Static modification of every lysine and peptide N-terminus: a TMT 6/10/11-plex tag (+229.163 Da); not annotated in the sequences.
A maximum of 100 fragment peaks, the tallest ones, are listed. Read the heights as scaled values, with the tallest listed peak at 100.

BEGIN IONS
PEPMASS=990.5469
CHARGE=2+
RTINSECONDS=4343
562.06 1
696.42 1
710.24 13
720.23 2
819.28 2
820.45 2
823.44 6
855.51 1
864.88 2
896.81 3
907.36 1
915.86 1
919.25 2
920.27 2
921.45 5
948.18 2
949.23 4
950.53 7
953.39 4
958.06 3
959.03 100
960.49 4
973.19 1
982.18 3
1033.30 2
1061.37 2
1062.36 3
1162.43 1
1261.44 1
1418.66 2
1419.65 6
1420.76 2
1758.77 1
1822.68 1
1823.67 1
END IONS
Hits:
1. TFNQVEIKPEM(ox)IG (prob. 99%)
Molecular formula: C83[13C]8H148N18[15N]2O26S
Calculated monoisotopic mass: 1979.0803 Da
Mass error: -0.6 ppm
From protein: Small ribosomal subunit protein uS19 (RPS15, P62841)
Termini: one end was not made by the enzyme
Order not shown by the fragments: T1-Q4, E6-I7, P9-M11
Peaks accounted for: 562.06 y5, 710.24 b8++, 720.23 b4, 819.28 b5, 896.81 b11++, 953.39 b12++, 1061.37 b7, 1418.66 b8

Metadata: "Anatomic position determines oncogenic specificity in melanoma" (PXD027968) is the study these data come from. The biological source of the sample is Homo sapiens. Sample details: strain: WM3918; material: melanoma cells; genotype: CRKL overexpression; extract: anti-V5 immunoprecipitation; multiplexed groups: V5-tagged CRKL bait (6 replicates) and untagged CRKL control (5 replicates). The digesting enzyme was trypsin. How were the spectra acquired? On Orbitrap Fusion Lumos, using CID. Fragment masses are of low resolution, good to about 0.5 m/z.